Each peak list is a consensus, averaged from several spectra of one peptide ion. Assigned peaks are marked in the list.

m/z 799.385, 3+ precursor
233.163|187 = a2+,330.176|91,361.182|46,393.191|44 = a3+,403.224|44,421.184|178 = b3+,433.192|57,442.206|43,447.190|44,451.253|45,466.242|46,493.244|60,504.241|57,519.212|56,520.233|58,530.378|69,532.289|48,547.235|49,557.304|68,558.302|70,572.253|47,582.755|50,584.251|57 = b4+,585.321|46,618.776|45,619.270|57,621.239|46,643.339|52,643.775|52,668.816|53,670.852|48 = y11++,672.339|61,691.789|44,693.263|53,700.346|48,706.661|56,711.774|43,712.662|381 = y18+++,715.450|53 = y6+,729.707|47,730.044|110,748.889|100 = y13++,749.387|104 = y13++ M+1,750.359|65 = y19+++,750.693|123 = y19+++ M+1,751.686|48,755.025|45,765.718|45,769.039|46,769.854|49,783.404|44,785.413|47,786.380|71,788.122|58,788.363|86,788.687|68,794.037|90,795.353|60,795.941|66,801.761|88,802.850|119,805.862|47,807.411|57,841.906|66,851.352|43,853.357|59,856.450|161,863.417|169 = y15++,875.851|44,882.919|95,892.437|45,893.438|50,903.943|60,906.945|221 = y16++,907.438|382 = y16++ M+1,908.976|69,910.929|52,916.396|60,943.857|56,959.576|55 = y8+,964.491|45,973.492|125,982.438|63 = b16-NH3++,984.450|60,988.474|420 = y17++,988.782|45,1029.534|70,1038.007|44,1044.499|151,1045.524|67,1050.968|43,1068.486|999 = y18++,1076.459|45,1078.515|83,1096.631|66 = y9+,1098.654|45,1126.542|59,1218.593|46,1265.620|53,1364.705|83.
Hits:
1. FLC(cam)YSNDGVDEHMIWLVGLK - 90%
Modifications: carbamidomethylation on C3; Elemental formula: C109H162N26O31S2; Calculated monoisotopic mass: 2395.1341 Da; Matched intensity: 43%; Cleavages seen: 10 of 19; Order not fixed by the main ion series: N6-D7, G8-V9, D10-E11, M13-I14, W15-K20

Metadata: The sample derives from Zea mays. Peptide fragmentation: CID.